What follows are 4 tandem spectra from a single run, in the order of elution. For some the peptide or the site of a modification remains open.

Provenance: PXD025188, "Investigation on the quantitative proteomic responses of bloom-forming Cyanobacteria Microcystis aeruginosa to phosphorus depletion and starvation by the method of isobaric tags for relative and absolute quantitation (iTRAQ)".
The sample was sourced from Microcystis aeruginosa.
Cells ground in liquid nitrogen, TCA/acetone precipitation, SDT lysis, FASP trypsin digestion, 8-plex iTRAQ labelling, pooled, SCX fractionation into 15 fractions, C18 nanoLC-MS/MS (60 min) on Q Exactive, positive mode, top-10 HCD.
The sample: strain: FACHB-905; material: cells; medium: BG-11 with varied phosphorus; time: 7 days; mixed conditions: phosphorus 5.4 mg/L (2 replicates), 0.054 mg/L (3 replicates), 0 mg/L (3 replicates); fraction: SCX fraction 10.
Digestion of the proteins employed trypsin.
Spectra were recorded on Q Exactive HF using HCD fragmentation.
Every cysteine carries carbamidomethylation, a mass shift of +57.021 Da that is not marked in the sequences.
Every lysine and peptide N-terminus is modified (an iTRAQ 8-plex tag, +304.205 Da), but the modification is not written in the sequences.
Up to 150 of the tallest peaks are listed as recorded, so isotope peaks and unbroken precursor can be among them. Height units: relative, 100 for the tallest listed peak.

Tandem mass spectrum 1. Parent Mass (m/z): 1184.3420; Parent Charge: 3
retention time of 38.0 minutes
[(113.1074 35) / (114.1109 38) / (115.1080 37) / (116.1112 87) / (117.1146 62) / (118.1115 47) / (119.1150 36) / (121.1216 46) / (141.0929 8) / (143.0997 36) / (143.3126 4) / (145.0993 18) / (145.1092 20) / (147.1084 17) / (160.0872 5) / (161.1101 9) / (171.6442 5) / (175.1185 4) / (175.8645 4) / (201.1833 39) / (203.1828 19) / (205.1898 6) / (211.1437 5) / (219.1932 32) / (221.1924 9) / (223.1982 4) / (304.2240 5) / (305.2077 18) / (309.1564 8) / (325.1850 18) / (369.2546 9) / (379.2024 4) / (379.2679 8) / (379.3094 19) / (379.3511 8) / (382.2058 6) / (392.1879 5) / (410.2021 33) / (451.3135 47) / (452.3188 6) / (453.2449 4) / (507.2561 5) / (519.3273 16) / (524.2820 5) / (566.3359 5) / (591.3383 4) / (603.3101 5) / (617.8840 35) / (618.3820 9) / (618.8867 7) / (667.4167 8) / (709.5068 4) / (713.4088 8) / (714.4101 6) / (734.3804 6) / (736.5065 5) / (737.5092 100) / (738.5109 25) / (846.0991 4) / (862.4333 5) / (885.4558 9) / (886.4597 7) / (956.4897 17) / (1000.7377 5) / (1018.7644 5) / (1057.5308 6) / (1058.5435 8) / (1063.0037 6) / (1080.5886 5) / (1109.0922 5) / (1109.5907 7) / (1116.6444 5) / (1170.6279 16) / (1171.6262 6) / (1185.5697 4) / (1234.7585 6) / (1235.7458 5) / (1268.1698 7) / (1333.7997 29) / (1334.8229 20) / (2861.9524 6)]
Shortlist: {"KPGTIEVPPNTPLNQAILTAGDFDK isolated at M+2": "tentative, 60%", "KPGTIEVPPN[Deamidated]TPLNQAILTAGDFDK isolated at M+1": "speculative, 15%", "KPGTIEVPPNTPLN[Deamidated]QAILTAGDFDK isolated at M+1": "speculative, 10%"}
Explained peaks (best match): y1 (451.3135), y2 (566.3359), y3 (713.4088), y5 (885.4558), y6 (956.4897), y7 (1057.5308), y8 (1170.6279), b1 (737.5092), b1^2 (369.2546), b6 (1234.7585), b6^2 (617.8840), b7 (1333.7997), b7^2 (667.4167), a1 (709.5068), int(PPN) (309.1564), int(PLN) (325.1850), int(PPNT) (410.2021), int(PLNQ) (453.2449), int(PPNTP) (507.2561), int(PLNQA) (524.2820), reporter ion (113.1074), reporter ion (114.1109), reporter ion (115.1080), reporter ion (116.1112), reporter ion (117.1146), reporter ion (118.1115), reporter ion (119.1150), reporter ion (121.1216), y1 13C (452.3188), b6^2 13C (618.3820), b6^2 13C2 (618.8867), y3 13C (714.4101), b1 13C (738.5109), y5 13C (886.4597), y7 13C (1058.5435), y8 13C (1171.6262)

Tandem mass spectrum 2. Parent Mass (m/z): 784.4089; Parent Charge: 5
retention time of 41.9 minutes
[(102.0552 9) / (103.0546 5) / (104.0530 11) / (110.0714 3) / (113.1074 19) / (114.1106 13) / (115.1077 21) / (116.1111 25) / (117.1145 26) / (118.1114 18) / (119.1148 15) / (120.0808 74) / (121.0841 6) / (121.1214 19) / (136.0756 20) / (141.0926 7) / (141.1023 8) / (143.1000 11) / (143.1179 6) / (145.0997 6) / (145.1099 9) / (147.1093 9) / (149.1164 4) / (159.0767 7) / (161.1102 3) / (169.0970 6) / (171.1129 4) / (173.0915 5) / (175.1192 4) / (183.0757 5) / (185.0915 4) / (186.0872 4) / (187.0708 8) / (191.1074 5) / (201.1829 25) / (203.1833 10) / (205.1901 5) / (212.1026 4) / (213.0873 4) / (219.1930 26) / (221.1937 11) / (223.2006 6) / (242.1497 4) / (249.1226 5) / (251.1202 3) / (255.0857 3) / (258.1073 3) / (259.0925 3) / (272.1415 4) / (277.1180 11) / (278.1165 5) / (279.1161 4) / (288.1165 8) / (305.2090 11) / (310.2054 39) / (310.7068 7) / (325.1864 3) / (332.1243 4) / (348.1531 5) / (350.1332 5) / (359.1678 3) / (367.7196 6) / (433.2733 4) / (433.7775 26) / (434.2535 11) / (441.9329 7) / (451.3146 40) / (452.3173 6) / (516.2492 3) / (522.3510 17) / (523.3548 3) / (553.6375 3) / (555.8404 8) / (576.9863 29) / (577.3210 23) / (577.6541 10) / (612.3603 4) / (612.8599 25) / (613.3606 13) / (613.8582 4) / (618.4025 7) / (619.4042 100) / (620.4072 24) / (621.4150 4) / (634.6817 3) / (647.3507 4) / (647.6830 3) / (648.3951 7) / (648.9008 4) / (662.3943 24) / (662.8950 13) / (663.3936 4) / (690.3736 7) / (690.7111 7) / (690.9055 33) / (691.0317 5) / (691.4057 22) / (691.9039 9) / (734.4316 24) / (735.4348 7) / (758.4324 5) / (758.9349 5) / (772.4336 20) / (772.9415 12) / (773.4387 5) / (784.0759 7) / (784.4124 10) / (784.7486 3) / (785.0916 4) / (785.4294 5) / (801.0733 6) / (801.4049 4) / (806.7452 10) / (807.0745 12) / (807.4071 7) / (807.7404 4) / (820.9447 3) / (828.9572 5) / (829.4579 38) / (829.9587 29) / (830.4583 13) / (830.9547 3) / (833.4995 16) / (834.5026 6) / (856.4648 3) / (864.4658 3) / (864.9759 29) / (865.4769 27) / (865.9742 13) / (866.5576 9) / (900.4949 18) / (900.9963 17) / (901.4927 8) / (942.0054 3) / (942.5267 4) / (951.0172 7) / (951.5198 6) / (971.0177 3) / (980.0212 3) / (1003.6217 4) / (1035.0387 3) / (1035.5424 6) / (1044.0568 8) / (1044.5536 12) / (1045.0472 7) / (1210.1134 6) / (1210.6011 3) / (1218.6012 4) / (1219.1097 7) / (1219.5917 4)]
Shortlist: {"EKPFNVGYNAATGEFSDMFEAGIVDPAK isolated at M+1": "firm, 99%"}
Modified residues: only the fixed ones
Formula: C156[13C]21H270N41[15N]3O53S
Calculated mass: 3916.0121 Da
Explained peaks: y1 (451.3146), y2 (522.3510), y3 (619.4042), y3^2 (310.2054), y4 (734.4316), y4^2 (367.7196), y5 (833.4995), b1 (434.2535), b2 (866.5576), b2^2 (433.7775), b4^2 (555.8404), b5^2 (612.8599), b6^2 (662.3943), b7^2 (690.9055), b8^2 (772.4336), b9^2 (829.4579), b10^2 (864.9759), b11^2 (900.4949), b12^2 (951.0172), b14^2 (1044.0568), b17^2 (1218.6012), b9-NH3^2 (820.9447), b10-NH3^2 (856.4648), b12-H2O^2 (942.0054), b13-NH3^2 (971.0177), b14-H2O^2 (1035.0387), b14-NH3^2 (1035.5424), int(PA-CO) (141.1023), int(GI-CO) (143.1179), int(TG) (159.0767), int(PA) (169.0970), int(GI) (171.1129), int(AT) (173.0915), int(DP-CO) (185.0915), int(NA) (186.0872), int(GE) (187.0708), int(DP) (213.0873), int(AGI) (242.1497), int(EF-CO) (249.1226), int(MF-CO) (251.1202), int(EAG) (258.1073), int(EF) (277.1180), int(MF) (279.1161), int(TGE) (288.1165), int(FSD-H2O) (332.1243), int(FEA) (348.1531), int(FSD) (350.1332), int(PFN) (359.1678), imm E (102.0552), imm M (104.0530), imm Y (136.0756), intact tag (305.2090), reporter ion (113.1074), reporter ion (114.1106), reporter ion (115.1077), reporter ion (116.1111), reporter ion (117.1145), reporter ion (118.1114), reporter ion (119.1148), reporter ion (121.1214), y3^2 13C (310.7068), y1 13C (452.3173), y2 13C (523.3548), b5^2 13C (613.3606), b5^2 13C2 (613.8582), y3 13C (620.4072), y3 13C2 (621.4150), b6^2 13C (662.8950), b6^2 13C2 (663.3936), b7^2 13C (691.4057), b7^2 13C2 (691.9039), y4 13C (735.4348), b8^2 13C (772.9415), b8^2 13C2 (773.4387), b9^2 13C (829.9587), b9^2 13C2 (830.4583), b9^2 13C3 (830.9547), y5 13C (834.5026), b10^2 13C (865.4769), b10^2 13C2 (865.9742), b11^2 13C (900.9963), b11^2 13C2 (901.4927), b12^2 13C (951.5198), b14^2 13C (1044.5536), b14^2 13C2 (1045.0472), b17^2 13C (1219.1097)

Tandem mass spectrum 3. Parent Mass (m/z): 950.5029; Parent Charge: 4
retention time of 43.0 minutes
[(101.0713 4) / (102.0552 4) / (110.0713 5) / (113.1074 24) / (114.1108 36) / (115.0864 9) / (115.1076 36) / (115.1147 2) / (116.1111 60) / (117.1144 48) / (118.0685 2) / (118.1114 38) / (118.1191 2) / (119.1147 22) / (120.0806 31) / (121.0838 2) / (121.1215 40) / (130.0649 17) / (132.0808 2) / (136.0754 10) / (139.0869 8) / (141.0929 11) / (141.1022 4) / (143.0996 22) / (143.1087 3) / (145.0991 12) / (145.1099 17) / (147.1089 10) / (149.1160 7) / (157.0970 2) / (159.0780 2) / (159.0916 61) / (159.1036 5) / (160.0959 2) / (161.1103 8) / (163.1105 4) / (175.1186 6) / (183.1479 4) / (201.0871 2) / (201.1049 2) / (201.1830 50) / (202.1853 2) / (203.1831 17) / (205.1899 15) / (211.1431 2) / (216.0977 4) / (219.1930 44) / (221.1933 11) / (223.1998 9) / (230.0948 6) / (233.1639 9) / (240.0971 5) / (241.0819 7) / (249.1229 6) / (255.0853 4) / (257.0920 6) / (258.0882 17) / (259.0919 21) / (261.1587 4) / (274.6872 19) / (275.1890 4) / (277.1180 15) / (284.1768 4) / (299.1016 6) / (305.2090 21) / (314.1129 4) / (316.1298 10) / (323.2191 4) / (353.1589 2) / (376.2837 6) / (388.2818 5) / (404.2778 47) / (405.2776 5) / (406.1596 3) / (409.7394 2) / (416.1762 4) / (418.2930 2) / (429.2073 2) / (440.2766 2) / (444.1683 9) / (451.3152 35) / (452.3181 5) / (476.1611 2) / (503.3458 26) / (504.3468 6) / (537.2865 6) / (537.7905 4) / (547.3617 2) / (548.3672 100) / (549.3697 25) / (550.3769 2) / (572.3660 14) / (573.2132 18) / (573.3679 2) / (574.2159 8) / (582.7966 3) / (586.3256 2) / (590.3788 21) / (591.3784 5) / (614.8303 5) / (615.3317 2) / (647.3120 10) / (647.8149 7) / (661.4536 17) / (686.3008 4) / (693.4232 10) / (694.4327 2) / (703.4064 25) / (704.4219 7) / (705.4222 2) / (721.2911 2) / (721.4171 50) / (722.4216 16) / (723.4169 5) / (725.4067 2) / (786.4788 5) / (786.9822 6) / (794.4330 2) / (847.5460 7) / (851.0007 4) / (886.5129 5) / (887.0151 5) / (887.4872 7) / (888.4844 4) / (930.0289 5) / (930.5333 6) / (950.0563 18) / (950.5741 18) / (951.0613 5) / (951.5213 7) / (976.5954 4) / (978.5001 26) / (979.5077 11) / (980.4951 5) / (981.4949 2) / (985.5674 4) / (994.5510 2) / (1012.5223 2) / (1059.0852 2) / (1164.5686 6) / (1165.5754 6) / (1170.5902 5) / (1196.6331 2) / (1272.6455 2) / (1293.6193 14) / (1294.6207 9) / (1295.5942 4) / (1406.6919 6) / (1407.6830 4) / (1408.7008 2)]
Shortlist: {"VVSMPCWELFEEQSAEYKESVLPK isolated at M+1": "good, 95%"}
Modified residues: only the fixed ones
Formula: C151[13C]21H269N38[15N]3O50S2
Calculated mass: 3796.9824 Da
Explained peaks: y1 (451.3152), y2 (548.3672), y2^2 (274.6872), y3 (661.4536), y5 (847.5460), y6 (976.5954), y8^2 (786.4788), y9^2 (851.0007), y10^2 (886.5129), y11^2 (930.0289), y15^2 (1196.6331), b1 (404.2778), b2 (503.3458), b3 (590.3788), b4 (721.4171), b6 (978.5001), b7 (1164.5686), b8 (1293.6193), b9 (1406.6919), b3-H2O (572.3660), b4-H2O (703.4064), a1 (376.2837), a4 (693.4232), int(LP-CO) (183.1479), int(AE) (201.0871), int(LP) (211.1431), int(QS) (216.0977), int(PC-CO) (230.0948), int(LF-CO) (233.1639), int(EE-H2O) (241.0819), int(FE-CO) (249.1229), int(PC) (258.0882), int(EE) (259.0919), int(LF) (261.1587), int(FE) (277.1180), int(WE) (316.1298), int(FEE) (406.1596), int(EQSA) (416.1762), int(WEL) (429.2073), int(PCW) (444.1683), int(SMPC) (476.1611), int(EYK) (725.4067), imm Q (101.0713), imm E (102.0552), imm Y (136.0754), imm W (159.0916), intact tag (305.2090), reporter ion (113.1074), reporter ion (114.1108), reporter ion (115.1076), reporter ion (115.1147), reporter ion (116.1111), reporter ion (117.1144), reporter ion (118.1114), reporter ion (118.1191), reporter ion (119.1147), reporter ion (121.1215), imm W 13C (160.0959), y2^2 13C (275.1890), b1 13C (405.2776), y1 13C (452.3181), b2 13C (504.3468), y2 13C (549.3697), y2 13C2 (550.3769), b3-H2O 13C (573.3679), b3 13C (591.3784), a4 13C (694.4327), b4 13C (722.4216), y8^2 13C (786.9822), y10^2 13C (887.0151), y11^2 13C (930.5333), b6 13C (979.5077), b7 13C (1165.5754), b8 13C (1294.6207)

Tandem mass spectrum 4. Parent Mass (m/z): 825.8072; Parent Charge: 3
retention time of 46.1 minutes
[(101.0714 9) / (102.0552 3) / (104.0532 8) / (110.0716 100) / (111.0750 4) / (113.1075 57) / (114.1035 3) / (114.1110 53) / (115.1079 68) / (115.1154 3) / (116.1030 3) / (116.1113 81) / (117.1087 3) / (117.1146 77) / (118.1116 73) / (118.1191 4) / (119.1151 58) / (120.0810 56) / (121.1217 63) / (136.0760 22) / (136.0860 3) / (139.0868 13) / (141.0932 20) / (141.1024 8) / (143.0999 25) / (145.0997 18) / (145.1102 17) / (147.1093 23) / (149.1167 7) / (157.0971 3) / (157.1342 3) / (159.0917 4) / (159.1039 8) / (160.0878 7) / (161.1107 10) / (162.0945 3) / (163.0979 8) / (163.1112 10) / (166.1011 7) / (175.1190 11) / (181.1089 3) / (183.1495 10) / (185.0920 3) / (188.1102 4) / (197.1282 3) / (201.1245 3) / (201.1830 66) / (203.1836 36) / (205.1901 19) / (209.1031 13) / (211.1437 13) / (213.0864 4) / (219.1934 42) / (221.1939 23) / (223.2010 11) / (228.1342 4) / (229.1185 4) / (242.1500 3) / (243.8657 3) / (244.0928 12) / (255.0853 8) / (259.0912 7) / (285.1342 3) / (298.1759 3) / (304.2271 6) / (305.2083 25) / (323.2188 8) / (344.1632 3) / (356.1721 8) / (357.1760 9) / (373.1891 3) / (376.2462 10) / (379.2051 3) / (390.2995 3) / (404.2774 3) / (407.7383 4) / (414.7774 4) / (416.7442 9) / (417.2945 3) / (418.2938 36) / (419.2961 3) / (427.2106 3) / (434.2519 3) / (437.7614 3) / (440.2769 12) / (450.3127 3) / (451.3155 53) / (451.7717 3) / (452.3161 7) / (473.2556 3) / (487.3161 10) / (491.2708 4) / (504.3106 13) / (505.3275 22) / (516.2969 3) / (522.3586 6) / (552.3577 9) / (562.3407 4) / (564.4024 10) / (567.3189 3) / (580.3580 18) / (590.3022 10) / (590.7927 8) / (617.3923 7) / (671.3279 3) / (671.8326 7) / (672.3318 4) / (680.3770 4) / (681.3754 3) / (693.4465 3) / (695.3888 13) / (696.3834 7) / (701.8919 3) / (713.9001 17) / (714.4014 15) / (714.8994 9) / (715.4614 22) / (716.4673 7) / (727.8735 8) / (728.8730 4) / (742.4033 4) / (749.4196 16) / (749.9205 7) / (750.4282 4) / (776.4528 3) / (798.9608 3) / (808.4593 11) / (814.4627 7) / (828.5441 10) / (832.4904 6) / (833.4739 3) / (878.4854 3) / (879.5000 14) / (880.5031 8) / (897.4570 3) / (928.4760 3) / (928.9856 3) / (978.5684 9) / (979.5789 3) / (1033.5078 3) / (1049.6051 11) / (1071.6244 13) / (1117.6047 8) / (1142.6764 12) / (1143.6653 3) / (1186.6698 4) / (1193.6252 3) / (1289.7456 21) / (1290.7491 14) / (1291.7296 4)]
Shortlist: {"LSPIIQN[Deamidated]AFHAVAIDEK": "fair, 75%", "LSPIIQ[Deamidated]NAFHAVAIDEK": "speculative, 25%"}
Explained peaks (best match): y1 (451.3155), y2 (580.3580), y3 (695.3888), y4 (808.4593), y5 (879.5000), y6 (978.5684), y7 (1049.6051), y8 (1186.6698), b1 (418.2938), b2 (505.3275), b4 (715.4614), b5 (828.5441), b7 (1071.6244), b8 (1142.6764), b9 (1289.7456), b10^2 (713.9001), b11^2 (749.4196), b12^2 (798.9608), y2-H2O (562.3407), y7-H2O^2 (516.2969), b2-H2O (487.3161), a1 (390.2995), int(AVA) (242.1500), int(SPI) (298.1759), int(AFH) (356.1721), int(IQN[Deamidated]) (357.1760), int(HAVA) (379.2051), imm Q (101.0714), imm E (102.0552), imm H (110.0716), intact tag (305.2083), reporter ion (113.1075), reporter ion (114.1035), reporter ion (114.1110), reporter ion (115.1079), reporter ion (115.1154), reporter ion (116.1030), reporter ion (116.1113), reporter ion (117.1087), reporter ion (117.1146), reporter ion (118.1116), reporter ion (118.1191), reporter ion (119.1151), reporter ion (121.1217), imm H 13C (111.0750), b1 13C (419.2961), y1 13C (452.3161), b10^2 13C (714.4014), b10^2 13C2 (714.8994), b4 13C (716.4673), b11^2 13C (749.9205), b11^2 13C2 (750.4282), y5 13C (880.5031), y6 13C (979.5789), b9 13C (1290.7491)